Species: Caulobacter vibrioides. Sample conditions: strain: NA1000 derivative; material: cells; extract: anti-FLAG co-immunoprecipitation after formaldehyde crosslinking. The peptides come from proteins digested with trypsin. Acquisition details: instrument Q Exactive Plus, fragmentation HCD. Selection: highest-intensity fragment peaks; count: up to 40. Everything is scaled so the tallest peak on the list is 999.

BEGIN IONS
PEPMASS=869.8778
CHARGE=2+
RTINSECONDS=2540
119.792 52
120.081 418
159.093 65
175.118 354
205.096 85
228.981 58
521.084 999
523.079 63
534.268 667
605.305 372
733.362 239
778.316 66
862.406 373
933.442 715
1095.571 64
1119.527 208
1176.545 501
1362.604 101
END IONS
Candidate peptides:
* FGDGGEGWAEQAPFDR	0.99
Modifications: none | Molecular formula: C77H103N21O26 | Calculated monoisotopic mass: 1737.7383 Da | Precursor mass error: +1.6 ppm | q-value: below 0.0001 | Precursor neutral mass: 1737.741 Da
Identified fragments:
* 933.442 = y8+
* 534.268 = y4+
* 1176.545 = y10+
* 120.081 = imm(F)
* 862.406 = y7+
* 605.305 = y5+
* 175.118 = y1+
* 733.362 = y6+
* 1119.527 = y9+
* 1362.604 = y12+
* 205.096 = b2+
* 159.093 = imm(W)